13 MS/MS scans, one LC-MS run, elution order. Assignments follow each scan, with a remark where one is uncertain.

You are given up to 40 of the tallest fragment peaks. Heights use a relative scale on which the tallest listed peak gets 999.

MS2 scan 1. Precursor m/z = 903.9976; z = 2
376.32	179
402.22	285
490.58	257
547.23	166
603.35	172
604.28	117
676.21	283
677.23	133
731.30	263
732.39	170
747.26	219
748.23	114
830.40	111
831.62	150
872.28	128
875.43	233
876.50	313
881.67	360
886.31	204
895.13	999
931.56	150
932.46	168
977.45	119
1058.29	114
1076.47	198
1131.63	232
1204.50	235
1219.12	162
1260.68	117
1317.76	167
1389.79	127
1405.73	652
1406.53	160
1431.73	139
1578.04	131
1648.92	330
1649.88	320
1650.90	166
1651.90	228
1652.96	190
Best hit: (tmt)-GMEEAQ(deam)TVQLNK(tmt)
Confidence: fairly confident
Runners-up: n/a
Modified residues: a TMT 6/10/11-plex tag on the N-terminus, deamidation on Q6 and a TMT 6/10/11-plex tag on K12; Chemical formula: C71[13C]8H133N17[15N]2O26S; Share of listed intensity explained: 50%; Order not shown by the fragments: G1-M2
Explained peaks: [(376.32, "y(1)"), (603.35, "y(3)"), (731.30, "y(4)"), (830.40, "y(5)"), (931.56, "y(6)"), (1131.63, "y(8)"), (1260.68, "y(9)"), (1389.79, "y(10)"), (547.23, "b(3)"), (676.21, "b(4)"), (747.26, "b(5)"), (876.50, "b(6)"), (977.45, "b(7)"), (1076.47, "b(8)"), (1204.50, "b(9)"), (1317.76, "b(10)"), (1431.73, "b(11)"), (895.13, "p-18(2+)"), (677.23, "b(4) isotope"), (748.23, "b(5) isotope")]

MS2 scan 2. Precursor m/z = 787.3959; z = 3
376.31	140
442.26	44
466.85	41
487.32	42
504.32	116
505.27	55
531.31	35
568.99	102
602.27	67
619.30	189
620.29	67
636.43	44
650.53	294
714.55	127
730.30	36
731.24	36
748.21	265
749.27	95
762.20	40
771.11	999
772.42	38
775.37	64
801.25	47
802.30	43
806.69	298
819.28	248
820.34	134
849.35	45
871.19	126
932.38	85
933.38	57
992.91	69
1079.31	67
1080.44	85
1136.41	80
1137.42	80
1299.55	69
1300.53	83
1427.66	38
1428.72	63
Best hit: (tmt)-VIC(cam)SC(cam)TEGYQLAEDQK(tmt) isolated at M+1
Confidence: confident
Runners-up: n/a
Modified residues: a TMT 6/10/11-plex tag on the N-terminus, carbamidomethylation on C3, carbamidomethylation on C5 and a TMT 6/10/11-plex tag on K16; Chemical formula: C94[13C]8H165N23[15N]2O34S2; Share of listed intensity explained: 84%; Order not shown by the fragments: V1-I2, C3-C5, T6-E7
Explained peaks: [(376.31, "y(1)"), (504.32, "y(2)"), (619.30, "y(3)"), (748.21, "y(4)"), (819.28, "y(5)"), (932.38, "y(6)"), (466.85, "y(6)(2+)"), (442.26, "b(2)"), (849.35, "b(5)"), (1079.31, "b(7)"), (1136.41, "b(8)"), (568.99, "b(8)(2+)"), (1299.55, "b(9)"), (650.53, "b(9)(2+)"), (1427.66, "b(10)"), (714.55, "b(10)(2+)"), (771.11, "b(11)(2+)"), (806.69, "b(12)(2+)"), (871.19, "b(13)(2+)"), (487.32, "y(2)-17"), (730.30, "y(4)-18"), (731.24, "y(4)-17"), (801.25, "y(5)-18"), (620.29, "y(3) isotope"), (749.27, "y(4) isotope"), (820.34, "y(5) isotope"), (933.38, "y(6) isotope")]

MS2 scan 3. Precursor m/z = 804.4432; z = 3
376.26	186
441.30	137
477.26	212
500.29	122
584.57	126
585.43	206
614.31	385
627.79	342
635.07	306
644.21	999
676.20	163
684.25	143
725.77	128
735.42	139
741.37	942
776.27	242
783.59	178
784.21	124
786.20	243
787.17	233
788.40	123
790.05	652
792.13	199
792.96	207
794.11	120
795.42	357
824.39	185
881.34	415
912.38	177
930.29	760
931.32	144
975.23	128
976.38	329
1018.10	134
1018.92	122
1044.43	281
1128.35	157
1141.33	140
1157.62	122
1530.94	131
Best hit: (tmt)-VGNPW(diox)DPNILYGPLHTK(tmt)
Confidence: leaning
Runners-up: n/a
Explained peaks: [(376.26, "y(1)"), (477.26, "y(2)"), (614.31, "y(3)"), (824.39, "y(5)"), (881.34, "y(6)"), (441.30, "y(6)(2+)"), (1044.43, "y(7)"), (1157.62, "y(8)"), (741.37, "y(11)(2+)"), (676.20, "y(15)(3+)"), (500.29, "b(3)"), (930.29, "b(6)"), (1141.33, "b(8)"), (627.79, "b(9)(2+)"), (790.05, "y(12)-18(2+)"), (912.38, "b(6)-18"), (931.32, "b(6) isotope")]

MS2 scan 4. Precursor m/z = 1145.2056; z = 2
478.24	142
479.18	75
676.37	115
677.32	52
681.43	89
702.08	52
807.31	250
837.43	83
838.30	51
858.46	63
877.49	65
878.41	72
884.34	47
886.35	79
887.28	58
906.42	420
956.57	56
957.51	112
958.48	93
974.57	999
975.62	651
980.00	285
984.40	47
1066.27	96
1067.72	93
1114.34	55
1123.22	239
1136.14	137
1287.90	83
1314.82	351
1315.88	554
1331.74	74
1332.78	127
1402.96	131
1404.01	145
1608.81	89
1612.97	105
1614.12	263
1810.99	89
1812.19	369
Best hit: (tmt)-TFPTPIAK(tmt)PPVFTGK(tmt) isolated at M+1
Confidence: confident
Runners-up: n/a
Modified residues: a TMT 6/10/11-plex tag on the N-terminus, a TMT 6/10/11-plex tag on K8 and a TMT 6/10/11-plex tag on K15; Chemical formula: C102[13C]12H181N20[15N]3O25; Share of listed intensity explained: 60%; Order not shown by the fragments: P3-T4, P5-I6, P10-V11, F12-K15
Explained peaks: [(681.43, "y(4)"), (877.49, "y(6)"), (974.57, "y(7)"), (1331.74, "y(8)"), (1402.96, "y(9)"), (702.08, "y(9)(2+)"), (1612.97, "y(11)"), (807.31, "y(11)(2+)"), (1810.99, "y(13)"), (906.42, "y(13)(2+)"), (980.00, "y(14)(2+)"), (478.24, "b(2)"), (676.37, "b(4)"), (886.35, "b(6)"), (957.51, "b(7)"), (1314.82, "b(8)"), (956.57, "y(7)-18"), (858.46, "a(6)"), (677.32, "b(4) isotope"), (975.62, "y(7) isotope")]

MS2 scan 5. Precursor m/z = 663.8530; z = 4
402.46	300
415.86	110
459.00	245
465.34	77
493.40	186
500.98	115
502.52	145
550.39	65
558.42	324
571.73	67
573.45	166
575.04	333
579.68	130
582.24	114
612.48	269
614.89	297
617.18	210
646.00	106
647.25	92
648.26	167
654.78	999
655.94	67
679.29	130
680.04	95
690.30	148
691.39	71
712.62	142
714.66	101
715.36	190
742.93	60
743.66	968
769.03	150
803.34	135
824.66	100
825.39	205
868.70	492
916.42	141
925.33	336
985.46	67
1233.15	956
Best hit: (tmt)-FANQILSYGAELDADHPGFK(tmt) isolated at M+1
Confidence: confident
Runners-up: n/a
Modified residues: a TMT 6/10/11-plex tag on the N-terminus and a TMT 6/10/11-plex tag on K20; Chemical formula: C116[13C]8H185N27[15N]2O35; Share of listed intensity explained: 63%; Order not shown by the fragments: F1-Q4, D15-K20
Explained peaks: [(465.34, "y(6)(2+)"), (500.98, "y(7)(2+)"), (558.42, "y(8)(2+)"), (614.89, "y(9)(2+)"), (679.29, "y(10)(2+)"), (715.36, "y(11)(2+)"), (743.66, "y(12)(2+)"), (825.39, "y(13)(2+)"), (550.39, "y(13)(3+)"), (868.70, "y(14)(2+)"), (925.33, "y(15)(2+)"), (617.18, "y(15)(3+)"), (654.78, "y(16)(3+)"), (690.30, "b(4)"), (803.34, "b(5)"), (916.42, "b(6)"), (612.48, "b(9)(2+)"), (648.26, "b(10)(2+)"), (712.62, "b(11)(2+)"), (769.03, "b(12)(2+)"), (985.46, "b(7)-18"), (691.39, "b(4) isotope")]

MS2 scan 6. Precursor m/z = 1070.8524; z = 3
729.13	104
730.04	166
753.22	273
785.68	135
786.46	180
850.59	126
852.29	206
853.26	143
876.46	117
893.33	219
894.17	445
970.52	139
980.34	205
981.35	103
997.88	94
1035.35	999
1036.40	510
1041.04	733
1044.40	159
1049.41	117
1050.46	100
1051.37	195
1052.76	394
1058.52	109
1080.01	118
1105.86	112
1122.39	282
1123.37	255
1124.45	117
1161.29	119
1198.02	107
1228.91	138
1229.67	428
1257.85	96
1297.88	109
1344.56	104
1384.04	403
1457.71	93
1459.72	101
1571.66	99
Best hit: (tmt)-EEADMAYSAFLLQSSTIAAQVHDGPQEA isolated at M+2
Confidence: fairly confident
Runners-up: n/a
Modified residues: a TMT 6/10/11-plex tag on the N-terminus; Chemical formula: C136[13C]4H215N34[15N]O49S; Share of listed intensity explained: 26%; Order not shown by the fragments: E1-F10, L12-S14, S15-I17, H22-A28
Explained peaks: [(753.22, "y(7)"), (852.29, "y(8)"), (980.34, "y(9)"), (1051.37, "y(10)"), (1122.39, "y(11)"), (876.46, "y(17)(2+)"), (1344.56, "b(10)"), (1457.71, "b(11)"), (893.33, "b(14)(2+)"), (1044.40, "b(17)(2+)"), (1080.01, "b(18)(2+)"), (853.26, "y(8) isotope"), (981.35, "y(9) isotope")]

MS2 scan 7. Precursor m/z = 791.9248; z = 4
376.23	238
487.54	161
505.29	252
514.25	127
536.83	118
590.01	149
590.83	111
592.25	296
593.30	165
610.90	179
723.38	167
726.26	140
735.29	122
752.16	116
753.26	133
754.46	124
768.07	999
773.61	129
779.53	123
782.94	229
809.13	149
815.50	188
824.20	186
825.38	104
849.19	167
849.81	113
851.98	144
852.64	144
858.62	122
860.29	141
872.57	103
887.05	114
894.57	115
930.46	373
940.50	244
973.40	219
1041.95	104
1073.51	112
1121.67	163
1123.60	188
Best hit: (tmt)-TTSDLLLVM(ox)SNLYSLNAGSLTMSEK(tmt) isolated at M+2
Confidence: fairly confident
Runners-up: n/a
Modified residues: a TMT 6/10/11-plex tag on the N-terminus, oxidation on M9 and a TMT 6/10/11-plex tag on K25; Chemical formula: C131[13C]8H234N30[15N]2O46S2; Share of listed intensity explained: 28%; Order not shown by the fragments: T1-L6, V8-L12, S14-A17, G18-L20
Explained peaks: [(376.23, "y(1)"), (505.29, "y(2)"), (592.25, "y(3)"), (723.38, "y(4)"), (824.20, "y(5)"), (815.50, "y(13)(2+)"), (860.29, "b(6)"), (973.40, "b(7)"), (849.19, "b(13)(2+)"), (1041.95, "b(17)(2+)"), (825.38, "y(5) isotope")]

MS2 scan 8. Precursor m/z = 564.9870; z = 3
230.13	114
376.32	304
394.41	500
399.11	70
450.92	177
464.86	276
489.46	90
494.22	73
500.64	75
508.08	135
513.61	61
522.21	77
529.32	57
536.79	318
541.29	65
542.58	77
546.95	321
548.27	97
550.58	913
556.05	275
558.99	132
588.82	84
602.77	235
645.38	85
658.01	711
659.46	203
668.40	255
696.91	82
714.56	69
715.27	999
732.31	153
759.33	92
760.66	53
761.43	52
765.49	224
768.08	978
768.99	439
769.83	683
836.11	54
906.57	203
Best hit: unassigned

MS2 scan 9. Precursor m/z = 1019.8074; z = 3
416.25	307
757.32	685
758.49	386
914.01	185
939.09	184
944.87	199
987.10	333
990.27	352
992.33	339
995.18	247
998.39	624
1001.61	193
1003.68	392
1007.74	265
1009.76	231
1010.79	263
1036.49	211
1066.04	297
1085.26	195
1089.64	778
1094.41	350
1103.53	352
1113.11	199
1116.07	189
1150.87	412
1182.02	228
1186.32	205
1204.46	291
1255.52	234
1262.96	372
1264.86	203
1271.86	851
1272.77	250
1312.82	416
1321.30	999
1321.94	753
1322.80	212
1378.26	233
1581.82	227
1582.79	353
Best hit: (tmt)-FSYDTFVDYDVDEDDMINQVLQR isolated at M+1
Confidence: fairly confident
Runners-up: n/a
Modified residues: a TMT 6/10/11-plex tag on the N-terminus; Chemical formula: C132[13C]4H199N30[15N]O47S; Share of listed intensity explained: 43%; Order not shown by the fragments: F1-F6, Y9-V11, D12-D15, N18-Q19, L21-R23
Explained peaks: [(416.25, "y(3)"), (757.32, "y(6)"), (1001.61, "y(8)"), (990.27, "b(6)"), (1089.64, "b(7)"), (1204.46, "b(8)"), (1581.82, "b(11)"), (1094.41, "b(16)(2+)"), (1150.87, "b(17)(2+)"), (1271.86, "b(19)(2+)"), (1321.30, "b(20)(2+)"), (1085.26, "b(16)-18(2+) or b(16)-17(2+)"), (758.49, "y(6) isotope")]

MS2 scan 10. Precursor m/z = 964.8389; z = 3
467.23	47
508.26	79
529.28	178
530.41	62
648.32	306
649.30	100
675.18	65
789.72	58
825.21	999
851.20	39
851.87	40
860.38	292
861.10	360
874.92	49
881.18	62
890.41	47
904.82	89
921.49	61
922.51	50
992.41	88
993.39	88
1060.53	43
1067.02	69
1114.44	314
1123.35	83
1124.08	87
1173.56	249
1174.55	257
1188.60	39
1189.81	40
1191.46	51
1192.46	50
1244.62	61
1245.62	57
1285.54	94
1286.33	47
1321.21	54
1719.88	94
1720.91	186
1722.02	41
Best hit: (tmt)-LSVPTYGLQC(cam)TQAAPLDSIPNLAAY
Confidence: fairly confident
Runners-up: n/a
Modified residues: a TMT 6/10/11-plex tag on the N-terminus and carbamidomethylation on C10; Chemical formula: C127[13C]4H207N30[15N]O40S; Share of listed intensity explained: 61%; Cleavage: one end was not made by the enzyme; Order not shown by the fragments: L1-V3, P4-Y6, G7-L8, C10-A13, P15-S18, P20-L22, A23-Y25
Explained peaks: [(648.32, "y(6)"), (1173.56, "y(11)"), (1244.62, "y(12)"), (529.28, "b(3)"), (890.41, "b(6)"), (1060.53, "b(8)"), (1188.60, "b(9)"), (825.21, "b(13)(2+)"), (1719.88, "b(14)"), (860.38, "b(14)(2+)"), (1067.02, "b(18)(2+)"), (1123.35, "b(19)(2+)"), (1285.54, "b(22)(2+)"), (1114.44, "b(19)-18(2+)"), (530.41, "b(3) isotope"), (649.30, "y(6) isotope"), (1245.62, "y(12) isotope")]

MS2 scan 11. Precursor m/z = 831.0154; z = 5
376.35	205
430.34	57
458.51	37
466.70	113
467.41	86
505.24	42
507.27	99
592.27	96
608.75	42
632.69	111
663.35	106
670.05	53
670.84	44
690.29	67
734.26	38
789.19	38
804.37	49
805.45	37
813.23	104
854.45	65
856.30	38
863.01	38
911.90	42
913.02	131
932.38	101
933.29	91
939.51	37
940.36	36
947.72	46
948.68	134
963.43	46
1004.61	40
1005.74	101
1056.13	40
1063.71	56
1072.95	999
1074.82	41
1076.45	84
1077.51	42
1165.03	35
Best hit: (tmt)-SLPYNQPGTC(cam)YTLVALPTEDPTAVAC(cam)TFSC(cam)VMK(tmt) isolated at M+1
Confidence: tentative
Runners-up: n/a
Explained peaks: [(376.35, "y(1)"), (507.27, "y(2)"), (430.34, "b(2)"), (690.29, "b(4)"), (804.37, "b(5)"), (932.38, "b(6)"), (466.70, "b(6)(2+)"), (1004.61, "b(16)(2+)")]

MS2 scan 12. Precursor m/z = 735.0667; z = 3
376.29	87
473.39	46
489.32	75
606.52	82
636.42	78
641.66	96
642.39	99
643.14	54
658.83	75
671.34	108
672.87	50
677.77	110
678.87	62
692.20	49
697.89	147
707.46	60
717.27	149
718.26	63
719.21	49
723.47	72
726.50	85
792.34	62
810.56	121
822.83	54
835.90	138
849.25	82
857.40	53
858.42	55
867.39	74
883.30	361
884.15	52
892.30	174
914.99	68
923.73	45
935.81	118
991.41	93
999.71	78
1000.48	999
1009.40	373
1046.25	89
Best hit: (tmt)-DLSAAGIGLLAAATQSLSM(ox)PA
Confidence: tentative
Runners-up: n/a
Explained peaks: [(857.40, "b(7)"), (606.52, "b(11)(2+)"), (677.77, "b(13)(2+)"), (835.90, "b(16)(2+)"), (892.30, "b(17)(2+)"), (935.81, "b(18)(2+)"), (1009.40, "b(19)(2+)"), (726.50, "b(6)-18"), (883.30, "b(17)-18(2+)"), (1000.48, "b(19)-18(2+)")]

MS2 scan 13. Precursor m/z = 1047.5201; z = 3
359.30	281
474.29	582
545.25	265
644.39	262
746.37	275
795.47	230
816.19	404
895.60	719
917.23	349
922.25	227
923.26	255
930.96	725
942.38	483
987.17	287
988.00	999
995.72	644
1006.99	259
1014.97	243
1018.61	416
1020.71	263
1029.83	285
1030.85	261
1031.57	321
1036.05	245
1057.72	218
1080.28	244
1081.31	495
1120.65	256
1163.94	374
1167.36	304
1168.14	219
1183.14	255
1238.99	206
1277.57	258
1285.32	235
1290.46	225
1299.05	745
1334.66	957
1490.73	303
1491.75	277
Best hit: (tmt)-MLLGM(ox)EAAGSAGGVVEAAISYTGDVADPSR
Confidence: leaning
Runners-up: (tmt)-M(ox)LLGMEAAGSAGGVVEAAISYTGDVADPSR (doubtful)
Localization is not certain.
Explained peaks (first sequence): [(359.30, "y(3)"), (545.25, "y(5)"), (816.19, "y(8)"), (917.23, "y(9)"), (1080.28, "y(10)"), (1167.36, "y(11)"), (1490.73, "b(14)"), (795.47, "b(15)(2+)"), (895.60, "b(17)(2+)"), (930.96, "b(18)(2+)"), (988.00, "b(19)(2+)"), (1299.05, "b(25)(2+)"), (922.25, "b(18)-18(2+)"), (474.29, "y(4) or b(2)"), (644.39, "y(6) or b(4)"), (1277.57, "b(11) or y(27)(2+)"), (1491.75, "b(14) isotope")]

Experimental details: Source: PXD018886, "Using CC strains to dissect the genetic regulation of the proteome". The origin of the sample is Mus musculus. Recorded for this sample: material: liver; strain: Collaborative Cross inbred strains (mixed); mixed: 10 Collaborative Cross mice of both sexes plus pooled reference channel. Cleavage enzyme: trypsin. Fragmentation by CID; spectra measured on Orbitrap Fusion Lumos. Fragment masses are of low resolution, good to about 0.5 m/z.